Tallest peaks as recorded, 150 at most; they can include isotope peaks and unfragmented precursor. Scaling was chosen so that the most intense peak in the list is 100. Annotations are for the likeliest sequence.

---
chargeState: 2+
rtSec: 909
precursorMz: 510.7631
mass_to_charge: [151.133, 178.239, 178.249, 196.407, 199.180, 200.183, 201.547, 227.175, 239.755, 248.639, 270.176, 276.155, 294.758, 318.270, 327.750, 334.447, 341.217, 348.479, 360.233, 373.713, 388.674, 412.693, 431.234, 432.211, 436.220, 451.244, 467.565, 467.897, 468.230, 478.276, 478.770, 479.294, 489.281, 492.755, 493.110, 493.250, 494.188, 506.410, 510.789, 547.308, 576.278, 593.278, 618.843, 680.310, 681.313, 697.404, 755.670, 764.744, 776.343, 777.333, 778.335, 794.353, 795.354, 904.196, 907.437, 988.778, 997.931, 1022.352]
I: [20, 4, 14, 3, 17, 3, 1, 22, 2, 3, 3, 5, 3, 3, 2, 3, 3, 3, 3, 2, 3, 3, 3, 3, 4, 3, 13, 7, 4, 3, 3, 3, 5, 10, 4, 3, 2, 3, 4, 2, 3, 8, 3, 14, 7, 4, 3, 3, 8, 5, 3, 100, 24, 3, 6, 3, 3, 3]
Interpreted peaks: [(276.155, "y2 +EK"), (593.278, "y5 +STE"), (680.310, "y6 +S"), (794.353, "y7 +N"), (907.437, "y8 +L"), (227.175, "b2 +IL"), (341.217, "b3 +N"), (776.343, "y7-H2O"), (777.333, "y7-NH3"), (388.674, "y7-H2O²⁺"), (199.180, "a2"), (200.183, "a2 M+1"), (681.313, "y6 M+1"), (778.335, "y7-NH3 M+1"), (795.354, "y7 M+1")]
Assignment: ILNSSTEEK (prob. 0.99)
Modified residues: none | Chemical formula: C42H73N11O18 | Monoisotopic mass: 1019.5135 Da | Explained intensity: 56% | Bond coverage: 5 of 8 | Residues whose order the peaks leave open: S5-E7, E8-K9

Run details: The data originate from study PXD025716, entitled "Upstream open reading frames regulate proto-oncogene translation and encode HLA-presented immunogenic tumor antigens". Sample species: Homo sapiens. Sample details: material: CD34-enriched hematopoietic progenitor cells from mobilized blood; clinical group: benign (no hematological malignancy); extract: HLA class I peptides (W6/32 immunoaffinity); method: nano-LC-MS/MS, Orbitrap Fusion Lumos, CID, positive. No protease digestion was performed before the peptides were measured. Fragment ions were generated by CID.